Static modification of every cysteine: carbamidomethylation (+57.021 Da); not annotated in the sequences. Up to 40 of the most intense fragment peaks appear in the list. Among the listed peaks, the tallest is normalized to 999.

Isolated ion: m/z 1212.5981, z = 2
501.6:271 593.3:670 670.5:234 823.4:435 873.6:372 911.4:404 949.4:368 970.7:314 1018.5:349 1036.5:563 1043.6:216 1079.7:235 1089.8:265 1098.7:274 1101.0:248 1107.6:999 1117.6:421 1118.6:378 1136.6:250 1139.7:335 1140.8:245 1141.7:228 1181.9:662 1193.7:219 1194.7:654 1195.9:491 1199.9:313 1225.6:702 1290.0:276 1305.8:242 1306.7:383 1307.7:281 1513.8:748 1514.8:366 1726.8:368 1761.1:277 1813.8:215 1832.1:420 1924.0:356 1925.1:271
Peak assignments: y(5) = 593.3; b(6) = 670.5; a(10) = 1043.6; b(11) = 1199.9; y(11) = 1225.6; b(16) = 1761.1; b(17) = 1832.1
Interpretation: ALLLMQTQDGQPDTTFAPEGYK [60%]
Observed mass: 2423.182 Da

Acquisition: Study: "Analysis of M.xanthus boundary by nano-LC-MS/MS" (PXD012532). The sample was prepared from Myxococcus xanthus DK 1622. Proteomics of Myxococcus xanthus colony boundaries formed between wild-type DK1622 and the incompatible immunity mutant ΔMXAN_0049 on agar plates. Cells from the boundary zone are compared with cells from non-boundary interaction zones (DK1622 against DK1622 and ΔMXAN_0049 against ΔMXAN_0049), with three biological replicates each. The sample: strain: DK1622; material: colony cells from interaction zone; medium: CTT agar (1.5%); pairing: wild type with wild type (non-boundary); genotype: wild type. Proteins were proteolysed with trypsin. Data were collected with CID fragmentation on LTQ Orbitrap Velos. Fragment tolerance: 0.5 m/z.